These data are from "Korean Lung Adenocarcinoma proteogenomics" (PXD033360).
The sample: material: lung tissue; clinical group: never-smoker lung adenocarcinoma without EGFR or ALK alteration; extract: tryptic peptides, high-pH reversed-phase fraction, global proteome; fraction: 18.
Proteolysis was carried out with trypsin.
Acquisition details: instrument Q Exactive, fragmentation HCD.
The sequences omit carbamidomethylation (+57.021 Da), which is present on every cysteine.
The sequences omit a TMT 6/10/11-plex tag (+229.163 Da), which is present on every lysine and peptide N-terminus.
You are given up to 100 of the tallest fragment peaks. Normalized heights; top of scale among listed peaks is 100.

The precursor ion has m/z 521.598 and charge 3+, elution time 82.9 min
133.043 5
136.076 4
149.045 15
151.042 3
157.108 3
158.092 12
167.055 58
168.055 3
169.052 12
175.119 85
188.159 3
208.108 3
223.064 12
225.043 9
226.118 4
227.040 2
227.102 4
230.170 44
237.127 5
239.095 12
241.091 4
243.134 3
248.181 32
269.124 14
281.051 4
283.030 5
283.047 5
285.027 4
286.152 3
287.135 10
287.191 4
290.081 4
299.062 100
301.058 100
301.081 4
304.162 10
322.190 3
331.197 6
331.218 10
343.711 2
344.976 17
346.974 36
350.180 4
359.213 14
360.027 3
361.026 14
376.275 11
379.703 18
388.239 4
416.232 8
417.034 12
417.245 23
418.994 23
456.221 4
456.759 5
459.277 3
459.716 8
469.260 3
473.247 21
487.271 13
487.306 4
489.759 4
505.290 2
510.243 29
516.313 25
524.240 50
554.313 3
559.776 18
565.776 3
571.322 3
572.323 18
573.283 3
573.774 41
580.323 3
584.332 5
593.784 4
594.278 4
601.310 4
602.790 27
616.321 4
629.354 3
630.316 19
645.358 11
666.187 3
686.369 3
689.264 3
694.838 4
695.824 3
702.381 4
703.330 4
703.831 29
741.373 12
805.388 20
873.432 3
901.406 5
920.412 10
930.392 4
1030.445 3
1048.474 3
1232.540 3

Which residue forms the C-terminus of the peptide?
That is arginine (R).

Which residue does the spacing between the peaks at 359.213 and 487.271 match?
The gap amounts to 128.058; the matching residue is glutamine (Q) at residue mass 128.059.

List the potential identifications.
EQRDCEVIER (confident)

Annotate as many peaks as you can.
133.043,immonium C(cam)
157.108,y1-H2O
158.092,y1-NH3
175.119,y1
230.170,tag ion
286.152,y2-H2O
287.135,y2-NH3
304.162,y2
322.190,b3^2
331.218,a1
359.213,b1
379.703,b4^2
417.245,y3
459.277,a2
459.716,b5^2
469.260,b2-H2O
487.271,b2
516.313,y4
524.240,b6^2
573.774,b7^2
593.784,y9-H2O^2
594.278,y9-NH3^2
602.790,y9^2
630.316,b8^2
645.358,y5
694.838,b9^2
741.373,b4-NH3
805.388,y6
901.406,b5-NH3
920.412,y7
1030.445,b6-NH3

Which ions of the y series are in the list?
y1, y2, y3, y4, y5, y6, y7 and y9.

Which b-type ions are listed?
b1, b2, b3, b4, b5, b6, b7, b8 and b9.

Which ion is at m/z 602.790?
m/z: 602.790 | Ion: y9^2 | Description: the last 9 residues (QRDCEVIER), charge 2+

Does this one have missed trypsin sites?
1: after R3.